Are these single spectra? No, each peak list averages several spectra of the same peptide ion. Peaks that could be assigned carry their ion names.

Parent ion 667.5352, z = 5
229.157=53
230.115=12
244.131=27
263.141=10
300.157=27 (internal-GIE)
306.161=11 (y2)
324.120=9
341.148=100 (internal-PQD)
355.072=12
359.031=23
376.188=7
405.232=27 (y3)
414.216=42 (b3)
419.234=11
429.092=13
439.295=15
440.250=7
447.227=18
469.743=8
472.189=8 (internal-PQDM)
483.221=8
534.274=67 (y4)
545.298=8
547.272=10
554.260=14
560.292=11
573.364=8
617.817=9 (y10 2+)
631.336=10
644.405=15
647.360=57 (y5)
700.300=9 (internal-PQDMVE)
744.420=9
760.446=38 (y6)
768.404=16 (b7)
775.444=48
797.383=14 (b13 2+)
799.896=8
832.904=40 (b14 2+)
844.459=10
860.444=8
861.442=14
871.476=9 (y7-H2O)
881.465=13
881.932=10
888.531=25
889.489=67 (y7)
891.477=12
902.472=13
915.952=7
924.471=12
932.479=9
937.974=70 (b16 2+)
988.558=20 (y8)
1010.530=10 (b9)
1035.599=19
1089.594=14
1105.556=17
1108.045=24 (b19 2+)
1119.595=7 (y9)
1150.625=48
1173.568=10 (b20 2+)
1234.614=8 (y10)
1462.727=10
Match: LYHPISGIEMEWHAPIPQDMVELIEVMR
Confidence in the match: firm
Alternative assignments: none
Calculated mass: 3332.6396 Da
Protein match: Ribosomal large subunit pseudouridine synthase D (rluD, P33643)
Protein positions: 286-313
Organism: Escherichia coli
Order not fixed by the main ion series: L1-H3, P4-G7, I8-E9, M10-H13, P15-I16, P17-Q18, M27-R28

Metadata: The sample was sourced from Escherichia coli. Fragmentation type: HCD.